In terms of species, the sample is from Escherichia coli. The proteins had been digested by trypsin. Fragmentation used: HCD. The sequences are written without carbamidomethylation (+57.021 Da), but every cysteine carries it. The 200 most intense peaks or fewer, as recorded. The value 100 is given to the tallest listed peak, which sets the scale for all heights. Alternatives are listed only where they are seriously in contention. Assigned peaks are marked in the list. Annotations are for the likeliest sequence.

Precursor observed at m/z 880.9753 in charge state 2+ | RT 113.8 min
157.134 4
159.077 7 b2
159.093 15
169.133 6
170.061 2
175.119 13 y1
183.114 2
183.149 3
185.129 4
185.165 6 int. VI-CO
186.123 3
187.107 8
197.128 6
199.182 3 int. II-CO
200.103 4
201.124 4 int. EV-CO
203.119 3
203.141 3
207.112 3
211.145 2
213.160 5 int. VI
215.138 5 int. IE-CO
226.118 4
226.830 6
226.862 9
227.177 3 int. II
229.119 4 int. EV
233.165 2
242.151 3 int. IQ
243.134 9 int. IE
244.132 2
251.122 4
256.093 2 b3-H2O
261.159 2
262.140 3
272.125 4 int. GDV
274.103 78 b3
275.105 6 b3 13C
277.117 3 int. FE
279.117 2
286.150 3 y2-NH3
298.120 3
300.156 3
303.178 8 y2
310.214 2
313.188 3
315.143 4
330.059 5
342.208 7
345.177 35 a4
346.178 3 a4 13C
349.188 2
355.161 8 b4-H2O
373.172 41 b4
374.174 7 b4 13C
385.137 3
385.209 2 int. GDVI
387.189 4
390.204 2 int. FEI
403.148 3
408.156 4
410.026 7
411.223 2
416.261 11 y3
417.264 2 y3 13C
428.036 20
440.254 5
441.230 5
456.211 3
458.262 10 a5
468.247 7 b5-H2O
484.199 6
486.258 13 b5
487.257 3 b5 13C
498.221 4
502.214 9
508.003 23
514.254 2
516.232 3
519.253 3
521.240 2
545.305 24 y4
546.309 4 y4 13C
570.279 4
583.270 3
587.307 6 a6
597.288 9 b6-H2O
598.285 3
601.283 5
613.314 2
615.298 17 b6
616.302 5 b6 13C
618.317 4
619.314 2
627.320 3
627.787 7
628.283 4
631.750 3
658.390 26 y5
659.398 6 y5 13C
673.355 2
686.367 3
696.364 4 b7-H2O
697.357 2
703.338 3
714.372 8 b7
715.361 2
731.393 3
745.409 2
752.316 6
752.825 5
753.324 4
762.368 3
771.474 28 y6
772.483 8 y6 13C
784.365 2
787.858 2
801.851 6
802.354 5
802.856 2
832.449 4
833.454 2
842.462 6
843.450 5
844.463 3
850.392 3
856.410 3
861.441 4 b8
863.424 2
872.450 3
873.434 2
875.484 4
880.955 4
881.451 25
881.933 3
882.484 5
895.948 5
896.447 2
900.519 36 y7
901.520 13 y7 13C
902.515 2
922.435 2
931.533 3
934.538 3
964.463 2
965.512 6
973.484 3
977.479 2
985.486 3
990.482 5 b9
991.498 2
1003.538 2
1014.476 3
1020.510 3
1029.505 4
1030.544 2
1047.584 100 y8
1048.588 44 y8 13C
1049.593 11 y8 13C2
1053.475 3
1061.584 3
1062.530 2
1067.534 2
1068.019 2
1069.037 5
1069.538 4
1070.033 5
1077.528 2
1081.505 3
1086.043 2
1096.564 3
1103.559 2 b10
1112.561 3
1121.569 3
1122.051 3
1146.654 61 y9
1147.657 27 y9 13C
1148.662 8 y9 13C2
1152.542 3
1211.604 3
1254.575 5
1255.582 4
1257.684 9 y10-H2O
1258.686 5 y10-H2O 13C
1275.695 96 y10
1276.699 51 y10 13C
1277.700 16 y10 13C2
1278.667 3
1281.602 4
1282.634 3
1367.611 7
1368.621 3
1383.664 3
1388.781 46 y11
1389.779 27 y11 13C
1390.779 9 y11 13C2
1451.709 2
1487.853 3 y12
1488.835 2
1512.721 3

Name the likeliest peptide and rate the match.
TGDVIEVFEIIEIQR
Confidence: 0.99
Not ruled out: none in contention